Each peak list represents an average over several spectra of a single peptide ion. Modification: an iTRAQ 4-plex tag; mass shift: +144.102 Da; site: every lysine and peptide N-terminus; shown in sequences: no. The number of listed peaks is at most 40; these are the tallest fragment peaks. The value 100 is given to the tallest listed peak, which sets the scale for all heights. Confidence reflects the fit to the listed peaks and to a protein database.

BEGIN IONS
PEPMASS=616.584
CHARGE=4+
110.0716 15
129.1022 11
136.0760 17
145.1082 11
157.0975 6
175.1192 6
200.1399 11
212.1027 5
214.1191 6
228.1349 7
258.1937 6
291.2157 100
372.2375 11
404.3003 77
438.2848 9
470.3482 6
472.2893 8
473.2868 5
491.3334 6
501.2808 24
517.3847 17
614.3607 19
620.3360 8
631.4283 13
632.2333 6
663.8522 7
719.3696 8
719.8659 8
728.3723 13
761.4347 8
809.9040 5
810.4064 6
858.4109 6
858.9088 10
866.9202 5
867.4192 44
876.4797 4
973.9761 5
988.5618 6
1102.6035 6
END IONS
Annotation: 291.2157 -> y1; 404.3003 -> y2; 517.3847 -> y3; 631.4283 -> y4; 258.1937 -> b1; 372.2375 -> b2; 501.2808 -> b3; 614.3607 -> b4; 761.4347 -> b5; 988.5618 -> b7; 1102.6035 -> b8; 620.3360 -> b9^2; 663.8522 -> b10^2; 728.3723 -> b11^2; 809.9040 -> b12^2; 867.4192 -> b13^2; 973.9761 -> b15^2; 719.3696 -> b11-H2O^2; 719.8659 -> b11-NH3^2; 858.4109 -> b13-H2O^2; 858.9088 -> b13-NH3^2; 473.2868 -> a3; 200.1399 -> internal NL-CO; 214.1191 -> internal VN; 228.1349 -> internal NL; 110.0716 -> immonium H; 136.0760 -> immonium Y; 145.1082 -> cleaved tag; 810.4064 -> b12^2 iso1
Proposed sequence: LNELFNLNHSEYDVNLLK
Certainty: confident
Other candidates: none in contention
PTMs: only the fixed ones | Elemental formula: C106[13C]6H175N27[15N]2O33 | Intensity explained: 87% | Cleavages seen: 16 of 17

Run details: The sample originates from Plasmodium falciparum. The experiment used HCD for fragmentation.